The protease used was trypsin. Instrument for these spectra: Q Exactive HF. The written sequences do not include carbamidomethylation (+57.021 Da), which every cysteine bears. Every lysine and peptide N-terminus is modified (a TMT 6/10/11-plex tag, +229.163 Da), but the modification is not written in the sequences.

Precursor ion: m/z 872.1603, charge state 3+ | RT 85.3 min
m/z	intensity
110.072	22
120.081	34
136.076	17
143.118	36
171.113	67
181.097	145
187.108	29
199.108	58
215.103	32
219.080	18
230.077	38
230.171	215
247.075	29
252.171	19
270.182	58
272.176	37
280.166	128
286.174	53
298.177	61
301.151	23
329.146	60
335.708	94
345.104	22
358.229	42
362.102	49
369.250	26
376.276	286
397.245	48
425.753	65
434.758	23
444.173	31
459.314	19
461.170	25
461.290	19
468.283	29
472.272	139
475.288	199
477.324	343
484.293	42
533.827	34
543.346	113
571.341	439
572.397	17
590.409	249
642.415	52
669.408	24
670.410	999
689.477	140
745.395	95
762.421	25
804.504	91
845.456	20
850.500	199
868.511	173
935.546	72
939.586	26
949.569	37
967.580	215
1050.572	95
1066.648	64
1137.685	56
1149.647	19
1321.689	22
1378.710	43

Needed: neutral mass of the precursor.
2613.459 Da, obtained as 3 × (m/z − 1.00728).

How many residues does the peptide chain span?
21 residues long.

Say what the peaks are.
b4 = 670.410, b3 = 571.341, y2 = 477.324, y1 = 376.276, y3 = 590.409, b7 = 967.580, whole tag = 230.171, b6-H2O = 850.500, b6 = 868.511, PT-H2O internal = 181.097, y4 = 689.477, b2 = 472.272, VPT-H2O internal = 280.166, a3 = 543.346, y7 = 1050.572, y5 = 804.504, y6 = 935.546, VA internal = 171.113, b8 = 1066.648, VPT internal = 298.177, VGGD internal = 329.146, PT internal = 199.108, VVA internal = 270.182, b9 = 1137.685, a4 = 642.415, DMD internal = 362.102, VVPT internal = 397.245, y11 = 1378.710, b1 = 358.229, GGD internal = 230.077, b7-H2O = 949.569, VA-CO internal = 143.118, DV internal = 215.103, PTVVA internal = 468.283, DV-CO internal = 187.108, DM internal = 247.075, VVAV internal = 369.250, a7 = 939.586, DVDM internal = 461.170, y10 = 1321.689, y2-H2O = 459.314, y8 = 1149.647, DM-CO internal = 219.080, y3-H2O = 572.397

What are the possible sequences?
QNVVPTVVAVGGDVDMDVLTK (0.99)

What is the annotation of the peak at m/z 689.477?
The ion y4 gives the peak at m/z 689.477; it corresponds to the last 4 residues (VLTK), charge 1+.